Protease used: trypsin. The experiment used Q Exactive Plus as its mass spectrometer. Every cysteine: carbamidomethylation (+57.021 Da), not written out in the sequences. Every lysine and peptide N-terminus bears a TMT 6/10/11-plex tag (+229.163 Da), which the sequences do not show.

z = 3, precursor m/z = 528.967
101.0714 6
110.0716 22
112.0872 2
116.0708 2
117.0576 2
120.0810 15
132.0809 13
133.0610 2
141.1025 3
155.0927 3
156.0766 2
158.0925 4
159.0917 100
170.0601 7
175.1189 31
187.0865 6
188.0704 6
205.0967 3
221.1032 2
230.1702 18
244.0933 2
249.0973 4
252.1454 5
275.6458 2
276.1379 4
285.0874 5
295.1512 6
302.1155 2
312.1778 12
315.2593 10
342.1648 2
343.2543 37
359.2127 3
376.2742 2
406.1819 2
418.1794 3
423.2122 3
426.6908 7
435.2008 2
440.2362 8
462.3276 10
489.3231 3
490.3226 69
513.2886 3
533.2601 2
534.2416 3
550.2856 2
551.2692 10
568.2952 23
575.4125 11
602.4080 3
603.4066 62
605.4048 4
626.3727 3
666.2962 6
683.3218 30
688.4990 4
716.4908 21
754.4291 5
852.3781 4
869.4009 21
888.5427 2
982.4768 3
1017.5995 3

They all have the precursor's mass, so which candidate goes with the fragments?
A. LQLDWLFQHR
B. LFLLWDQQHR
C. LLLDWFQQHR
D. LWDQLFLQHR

Chosen: B (LFLLWDQQHR). b and y ions matched to peaks: 4 for A, 14 for B, 6 for C and 4 for D.

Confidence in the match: secure
Ion assignments: 101.0714 is Imm-Q, 110.0716 is Imm-H, 112.0872 is Imm-R-NH3, 120.0810 is Imm-F, 158.0925 is y1-NH3, 159.0917 is Imm-W, 175.1189 is y1, 230.1702 is intact tag, 244.0933 is DQ internal, 276.1379 is y4-NH3²⁺, 295.1512 is y2-NH3, 302.1155 is WD internal, 312.1778 is y2, 315.2593 is a1, 342.1648 is y5²⁺, 343.2543 is b1, 423.2122 is y3-NH3, 426.6908 is y6-NH3²⁺, 435.2008 is y6²⁺, 440.2362 is y3, 462.3276 is a2, 490.3226 is b2, 550.2856 is y4-H2O, 551.2692 is y4-NH3, 568.2952 is y4, 575.4125 is a3, 603.4066 is b3, 666.2962 is y5-NH3, 683.3218 is y5, 688.4990 is a4, 716.4908 is b4, 852.3781 is y6-NH3, 869.4009 is y6, 982.4768 is y7, 1017.5995 is b6